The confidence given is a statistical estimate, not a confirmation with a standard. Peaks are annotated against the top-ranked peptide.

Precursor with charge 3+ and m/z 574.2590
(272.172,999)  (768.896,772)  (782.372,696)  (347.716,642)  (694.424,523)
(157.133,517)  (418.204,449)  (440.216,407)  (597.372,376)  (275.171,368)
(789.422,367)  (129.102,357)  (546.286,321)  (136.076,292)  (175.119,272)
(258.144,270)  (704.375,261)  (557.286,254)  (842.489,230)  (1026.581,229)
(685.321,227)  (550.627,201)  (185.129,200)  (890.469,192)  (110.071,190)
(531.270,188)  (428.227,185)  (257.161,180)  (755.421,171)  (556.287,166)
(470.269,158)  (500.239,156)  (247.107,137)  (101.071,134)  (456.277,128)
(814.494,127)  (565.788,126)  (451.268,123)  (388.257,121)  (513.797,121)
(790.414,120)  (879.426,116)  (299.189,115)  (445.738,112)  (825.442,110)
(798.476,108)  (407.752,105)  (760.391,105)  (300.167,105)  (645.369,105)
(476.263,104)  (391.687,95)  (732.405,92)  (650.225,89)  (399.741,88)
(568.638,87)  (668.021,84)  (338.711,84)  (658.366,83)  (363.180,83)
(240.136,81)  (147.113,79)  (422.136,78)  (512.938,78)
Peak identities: 175.12 (y1 +R), 645.37 (y5), 732.41 (y6 +S), 789.42 (y7 +G), 890.47 (y8 +T), 445.74 (y8(2+)), 422.14 (b3-NH3), 650.23 (b5-H2O), 101.07 (a1), 136.08 (immonium Y)
Likeliest peptide: QYM[+15.9949]DNYTGSVNEKR
Confidence in the match: probable
Mods: oxidation on M3
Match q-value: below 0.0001
Source protein: Polyribonucleotide nucleotidyltransferase (pnp, B2UNA9)
Residues: 363-376
Stretches of unproven order: Q1-Y6, V10-K13
Probable co-eluting peptide: ALEKRPFPPGQHGMR, charge 3, m/z 574.31; its peaks: 185.13 (b2), 363.18 (y3), 500.24 (y4), 685.32 (y6), 782.37 (y7), 842.49 (b7), 879.43 (y8)

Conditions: Sample organism: Akkermansia muciniphila ATCC BAA-835. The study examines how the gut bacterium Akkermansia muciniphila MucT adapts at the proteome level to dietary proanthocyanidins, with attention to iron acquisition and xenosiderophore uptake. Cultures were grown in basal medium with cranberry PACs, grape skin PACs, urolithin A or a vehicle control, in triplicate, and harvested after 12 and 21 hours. Experimental condition: strain: MucT (ATCC BAA-835); material: cells; medium: basal medium; treatment: vehicle control; time: 21 h. Proteolytic enzyme: trypsin. Spectra were recorded on Orbitrap Exploris 480 using HCD fragmentation.